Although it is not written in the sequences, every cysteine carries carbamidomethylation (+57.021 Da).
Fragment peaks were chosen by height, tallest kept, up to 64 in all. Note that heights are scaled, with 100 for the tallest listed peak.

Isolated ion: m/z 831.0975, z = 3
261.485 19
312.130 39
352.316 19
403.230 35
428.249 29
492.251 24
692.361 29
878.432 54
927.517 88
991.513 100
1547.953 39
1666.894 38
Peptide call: SSHIDYLDSIQLKPTTLSPTM[+15.9949]K, tentative
Precursor neutral mass: 2490.271 Da
Assignments: 492.251 (y4), 692.361 (y6), 991.513 (y9), 312.130 (b3), 428.249 (y4-CH4SO), 927.517 (y9-CH4SO)

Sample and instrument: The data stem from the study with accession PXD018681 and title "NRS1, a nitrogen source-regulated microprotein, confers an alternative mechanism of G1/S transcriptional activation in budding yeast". Material from Saccharomyces cerevisiae was analysed. Freezer-mill lysis, anti-MYC immunoprecipitation on protein G Sepharose, SDS-PAGE whole-lane excision, in-gel trypsin digestion; C18 nanoLC (56-min gradient) on Q Exactive HF, top-15 data-dependent HCD. Sample conditions: strain: S288C (BY4741); material: cells; extract: anti-MYC immunoprecipitate. The sample was digested using trypsin. Acquired on Q Exactive HF.